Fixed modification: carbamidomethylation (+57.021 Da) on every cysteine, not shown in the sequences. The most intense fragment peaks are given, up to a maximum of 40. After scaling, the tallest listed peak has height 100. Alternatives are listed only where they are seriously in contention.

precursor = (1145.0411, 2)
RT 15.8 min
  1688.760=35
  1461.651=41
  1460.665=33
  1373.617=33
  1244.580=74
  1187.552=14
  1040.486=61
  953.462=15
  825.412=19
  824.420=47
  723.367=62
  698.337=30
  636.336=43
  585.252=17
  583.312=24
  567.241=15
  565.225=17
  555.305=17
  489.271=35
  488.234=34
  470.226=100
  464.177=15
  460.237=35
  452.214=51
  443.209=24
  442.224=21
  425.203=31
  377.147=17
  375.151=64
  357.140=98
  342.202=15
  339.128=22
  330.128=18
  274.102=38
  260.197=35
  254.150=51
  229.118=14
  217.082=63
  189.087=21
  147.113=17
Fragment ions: 147.113 (y1) | 189.087 (a2) | 217.082 (b2) | 229.118 (internal ID) | 260.197 (y2) | 274.102 (b3) | 342.202 (internal LID) | 357.140 (b4-H2O) | 375.151 (b4) | 377.147 (internal FND) | 460.237 (a5) | 464.177 (internal SFND) | 470.226 (b5-H2O) | 488.234 (b5) | 489.271 (y4) | 583.312 (b6-H2O) | 636.336 (y5) | 698.337 (b7-H2O) | 723.367 (y6) | 824.420 (y7) | 953.462 (y8) | 1040.486 (y9) | 1187.552 (y10) | 1244.580 (y11) | 1373.617 (y12) | 1460.665 (y13) | 1688.760 (y15)
Peptide call: SEGTLIDLSEGFSETSFNDIK (prob. 99%)
PTMs: none | Calculated mass: 2288.0696 Da | Error: -0.9 ppm | Intensity explained: 76% | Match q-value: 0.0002 | Precursor neutral mass: 2288.068 Da

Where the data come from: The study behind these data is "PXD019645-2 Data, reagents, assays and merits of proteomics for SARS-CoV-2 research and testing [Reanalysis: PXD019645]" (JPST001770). enzyme=trypsin. The spectra were recorded on Orbitrap Fusion Lumos.